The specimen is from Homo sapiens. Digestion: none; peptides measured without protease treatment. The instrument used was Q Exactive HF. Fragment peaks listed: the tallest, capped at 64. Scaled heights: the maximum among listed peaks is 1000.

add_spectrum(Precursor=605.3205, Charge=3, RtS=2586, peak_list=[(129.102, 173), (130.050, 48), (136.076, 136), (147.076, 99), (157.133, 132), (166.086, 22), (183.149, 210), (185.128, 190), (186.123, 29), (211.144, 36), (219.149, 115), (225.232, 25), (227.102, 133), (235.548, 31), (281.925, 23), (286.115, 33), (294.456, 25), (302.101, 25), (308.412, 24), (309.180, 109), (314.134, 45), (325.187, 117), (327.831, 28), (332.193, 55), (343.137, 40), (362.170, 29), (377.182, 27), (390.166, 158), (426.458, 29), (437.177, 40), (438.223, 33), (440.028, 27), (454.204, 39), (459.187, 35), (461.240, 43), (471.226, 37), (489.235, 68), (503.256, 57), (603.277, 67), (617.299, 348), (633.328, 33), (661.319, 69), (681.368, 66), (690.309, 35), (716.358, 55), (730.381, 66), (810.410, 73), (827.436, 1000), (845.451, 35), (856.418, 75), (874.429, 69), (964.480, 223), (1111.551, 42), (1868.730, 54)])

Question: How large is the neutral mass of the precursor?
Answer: Taking the proton mass 1.00728 off the m/z and then multiplying by 3 gives 1812.940 Da.

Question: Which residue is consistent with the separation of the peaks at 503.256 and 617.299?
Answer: The gap equals 114.043 and corresponds to asparagine (N), which has a residue mass of 114.043.

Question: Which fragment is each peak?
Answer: 147.076 [y_1 +Q], 332.193 [y_3 +GK], 503.256 [y_5 +GN], 617.299 [y_6 +N], 730.381 [y_7 +I], 827.436 [y_8 +P], 185.128 [b_2 +LA], 661.319 [b_6], 874.429 [b_8 +VN], 130.050 [y_1-17], 810.410 [y_8-17], 856.418 [b_8-18], 157.133 [a_2], 183.149 [LP-28 internal], 186.123 [GK internal], 211.144 [LP internal], 227.102 [PE internal], 286.115 [NGN internal], 314.134 [SPE internal], 325.187 [NLP internal], 343.137 [NGNG internal], 377.182 [YVN internal], 390.166 [PEY internal], 489.235 [PEYV internal], 603.277 [PEYVN internal], 716.358 [PEYVNL internal], 136.076 [Y immonium]

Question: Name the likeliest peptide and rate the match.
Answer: LASPEYVNLPINGNGKQ - firm, 99%